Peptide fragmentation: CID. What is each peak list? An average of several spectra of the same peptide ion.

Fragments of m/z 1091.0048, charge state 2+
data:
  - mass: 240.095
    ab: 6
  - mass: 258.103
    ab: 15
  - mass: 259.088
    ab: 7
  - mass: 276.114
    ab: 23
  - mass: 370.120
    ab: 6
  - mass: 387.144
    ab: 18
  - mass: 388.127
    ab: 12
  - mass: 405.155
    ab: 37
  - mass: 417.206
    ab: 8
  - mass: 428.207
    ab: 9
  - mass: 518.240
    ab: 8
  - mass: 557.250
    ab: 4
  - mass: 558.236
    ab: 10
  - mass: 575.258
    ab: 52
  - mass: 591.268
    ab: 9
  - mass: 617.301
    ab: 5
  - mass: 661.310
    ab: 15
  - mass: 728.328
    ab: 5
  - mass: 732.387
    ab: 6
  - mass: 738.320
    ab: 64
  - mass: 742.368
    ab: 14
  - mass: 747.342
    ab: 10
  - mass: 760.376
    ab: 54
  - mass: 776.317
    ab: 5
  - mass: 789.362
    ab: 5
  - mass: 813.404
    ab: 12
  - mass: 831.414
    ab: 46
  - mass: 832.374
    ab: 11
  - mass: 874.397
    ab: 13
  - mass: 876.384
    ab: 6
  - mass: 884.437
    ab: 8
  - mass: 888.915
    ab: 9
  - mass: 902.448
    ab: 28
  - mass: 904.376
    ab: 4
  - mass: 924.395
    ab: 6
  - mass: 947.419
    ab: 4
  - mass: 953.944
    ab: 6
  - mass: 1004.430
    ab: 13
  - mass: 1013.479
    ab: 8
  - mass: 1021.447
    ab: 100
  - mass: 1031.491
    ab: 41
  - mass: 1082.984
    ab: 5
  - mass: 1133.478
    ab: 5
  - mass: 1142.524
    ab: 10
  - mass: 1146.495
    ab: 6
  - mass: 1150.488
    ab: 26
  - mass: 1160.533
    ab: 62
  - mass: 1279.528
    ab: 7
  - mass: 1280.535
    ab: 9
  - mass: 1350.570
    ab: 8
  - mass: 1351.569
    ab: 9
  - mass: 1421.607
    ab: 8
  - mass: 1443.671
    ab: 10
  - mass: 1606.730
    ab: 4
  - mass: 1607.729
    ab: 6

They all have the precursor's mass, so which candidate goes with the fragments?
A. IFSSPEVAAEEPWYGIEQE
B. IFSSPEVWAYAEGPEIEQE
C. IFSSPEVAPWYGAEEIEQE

IFSSPEVAAEEPWYGIEQE, choice A. Count the b and y ions that match: 19 for A, 6 for B and 10 for C.

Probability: 99%
Peak labels: 276.114 = y2 +QE, 405.155 = y3 +E, 518.240 = y4 +I, 575.258 = y5 +G, 738.320 = y6 +Y, 924.395 = y7 +W, 1021.447 = y8 +P, 1150.488 = y9 +E, 1279.528 = y10 +E, 1350.570 = y11 +A, 1421.607 = y12 +A, 661.310 = b6, 760.376 = b7 +V, 831.414 = b8 +A, 902.448 = b9 +A, 1031.491 = b10 +E, 1160.533 = b11 +E, 1443.671 = b13 +PW, 1606.730 = b14 +Y, 258.103 = y2-H2O, 259.088 = y2-NH3, 387.144 = y3-H2O, 388.127 = y3-NH3, 557.250 = y5-H2O, 558.236 = y5-NH3, 1004.430 = y8-NH3, 417.206 = b4-H2O, 742.368 = b7-H2O, 813.404 = b8-H2O, 884.437 = b9-H2O, 1013.479 = b10-H2O, 1142.524 = b11-H2O, 732.387 = a7, 428.207 = internal GIEQ, 617.301 = internal PWYGI, 1280.535 = y10 iso1, 1351.569 = y11 iso1, 1607.729 = b14 iso1